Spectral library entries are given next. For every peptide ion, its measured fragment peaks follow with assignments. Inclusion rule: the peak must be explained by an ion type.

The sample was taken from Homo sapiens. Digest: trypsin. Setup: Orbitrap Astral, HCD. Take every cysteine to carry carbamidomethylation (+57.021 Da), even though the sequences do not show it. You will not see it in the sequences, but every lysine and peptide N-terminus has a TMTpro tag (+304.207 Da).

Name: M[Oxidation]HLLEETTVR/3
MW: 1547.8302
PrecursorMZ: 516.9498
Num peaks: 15
110.071 78 immonium H
175.119 30 y1
295.156 71 b2(2+)
351.698 10 b3(2+)
408.241 9 b4(2+)
452.250 41 b1
476.285 30 y4
525.310 42 b2-CH4SO
561.312 17 a2
589.307 61 b2
605.328 41 y5
716.355 11 y6-H2O
734.365 66 y6
847.452 100 y7
960.529 27 y8
P(correct): 99%

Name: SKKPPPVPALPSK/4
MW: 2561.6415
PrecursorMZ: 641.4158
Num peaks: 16
169.098 28 int PA
282.181 10 int PAL
318.204 8 y3(2+)
391.231 10 int PPPV
451.321 11 y1
451.971 8 b4(3+)
538.351 38 y2
548.335 8 y8-NH3(2+)
549.694 36 b7(3+)
605.728 26 b9(3+)
628.931 18 b3(2+)
635.401 100 y3
677.452 22 b4(2+)
824.037 51 b7(2+)
908.091 16 b9(2+)
916.573 13 y6
P(correct): 99%

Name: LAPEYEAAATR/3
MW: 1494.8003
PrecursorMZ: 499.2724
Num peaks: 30
136.075 98 immonium Y
143.081 4 int AA
158.092 6 y1-NH3
173.092 4 int AT
175.119 23 y1
199.106 8 int PE-CO
227.102 11 int PE
259.139 13 y2-NH3
265.117 6 int EY-CO
272.123 5 int EAA
276.167 4 y2
293.113 9 int EY
305.213 4 whole tag
330.176 5 y3-NH3
347.202 14 y3
390.305 10 a1
418.240 24 y4
418.298 42 b1
461.337 4 a2
489.277 59 y5
489.335 100 b2
600.307 7 y6-H2O
618.318 31 y6
687.436 10 a4
715.431 68 b4
781.381 27 y7
850.504 3 a5
878.493 11 b5
892.412 12 y8-H2O
910.422 7 y8
P(correct): 99%